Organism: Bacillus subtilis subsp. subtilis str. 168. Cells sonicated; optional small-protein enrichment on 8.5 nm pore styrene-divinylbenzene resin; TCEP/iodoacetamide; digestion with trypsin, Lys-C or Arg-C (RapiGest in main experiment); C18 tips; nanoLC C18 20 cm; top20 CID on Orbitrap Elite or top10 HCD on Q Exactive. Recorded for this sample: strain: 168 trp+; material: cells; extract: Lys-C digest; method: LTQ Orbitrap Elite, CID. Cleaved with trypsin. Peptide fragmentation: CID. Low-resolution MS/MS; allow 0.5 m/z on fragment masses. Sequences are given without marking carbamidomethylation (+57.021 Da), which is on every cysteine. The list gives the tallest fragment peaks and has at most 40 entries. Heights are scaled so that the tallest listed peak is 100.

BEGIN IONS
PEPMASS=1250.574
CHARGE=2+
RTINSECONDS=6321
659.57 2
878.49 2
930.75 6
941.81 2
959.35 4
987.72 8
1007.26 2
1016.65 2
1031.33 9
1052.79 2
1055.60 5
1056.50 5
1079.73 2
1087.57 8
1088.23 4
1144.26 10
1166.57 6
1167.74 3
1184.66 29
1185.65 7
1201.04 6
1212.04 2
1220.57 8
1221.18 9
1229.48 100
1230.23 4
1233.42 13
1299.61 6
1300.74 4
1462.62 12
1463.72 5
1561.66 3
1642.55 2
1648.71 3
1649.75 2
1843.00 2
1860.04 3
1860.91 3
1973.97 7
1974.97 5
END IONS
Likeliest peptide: [Carbamyl]-GIILSGGPNSVYDENSFRCDEK [80%]
Precursor neutral mass: 2499.133 Da
Ion assignments:
1055.60  y(8)
1184.66  y(9)
1299.61  y(10)
1462.62  y(11)
1561.66  y(12)
1648.71  y(13)
1860.04  y(15)
930.75  y(15)++
1973.97  y(17)
987.72  y(17)++
1031.33  y(18)++
1087.57  y(19)++
1144.26  y(20)++
1166.57  y(9)-H2O
1167.74  y(9)-H2O isotope
1185.65  y(9) isotope
1300.74  y(10) isotope
1463.72  y(11) isotope
1649.75  y(13) isotope
1860.91  y(15) isotope
1974.97  y(17) isotope